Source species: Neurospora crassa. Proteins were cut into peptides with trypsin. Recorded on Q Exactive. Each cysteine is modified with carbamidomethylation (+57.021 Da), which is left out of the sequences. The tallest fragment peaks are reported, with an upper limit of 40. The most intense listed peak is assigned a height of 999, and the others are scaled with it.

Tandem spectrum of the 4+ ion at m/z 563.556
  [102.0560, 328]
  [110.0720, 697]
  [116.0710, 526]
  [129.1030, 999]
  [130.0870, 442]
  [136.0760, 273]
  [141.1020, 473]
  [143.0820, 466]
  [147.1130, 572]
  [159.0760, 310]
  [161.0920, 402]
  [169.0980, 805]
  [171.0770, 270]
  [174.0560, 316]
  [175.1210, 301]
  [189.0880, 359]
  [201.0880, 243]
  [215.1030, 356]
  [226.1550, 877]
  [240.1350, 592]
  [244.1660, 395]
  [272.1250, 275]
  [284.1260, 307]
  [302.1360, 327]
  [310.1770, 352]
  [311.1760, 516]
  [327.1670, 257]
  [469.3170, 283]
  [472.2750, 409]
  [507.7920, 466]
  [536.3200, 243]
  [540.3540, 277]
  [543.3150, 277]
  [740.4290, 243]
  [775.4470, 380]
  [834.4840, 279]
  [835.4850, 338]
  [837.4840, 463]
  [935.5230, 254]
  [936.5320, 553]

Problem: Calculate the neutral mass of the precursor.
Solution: With 1.00728 as the proton mass, (m/z − 1.00728) × 4 = 2250.195 Da.

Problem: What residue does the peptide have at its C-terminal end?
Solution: It is lysine (K).

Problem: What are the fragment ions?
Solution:
147.1130: y1
244.1660: y2
469.3170: y4
540.3540: y5
740.4290: y7
837.4840: y8
169.0980: b2
240.1350: b3
775.4470: b9
472.2750: b11^2
507.7920: b12^2
543.3150: b13^2
129.1030: y1-H2O
130.0870: y1-NH3
226.1550: y2-H2O
141.1020: a2
272.1250: internal AAE
536.3200: internal PKPAAA
102.0560: E immonium

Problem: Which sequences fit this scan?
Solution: PAAPKPAAAPAAAAEEPAEAPKPK (99%)

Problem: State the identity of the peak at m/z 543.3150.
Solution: m/z 543.3150 is labelled b13^2, which refers to the first 13 residues (PAAPKPAAAPAAA), charge 2+.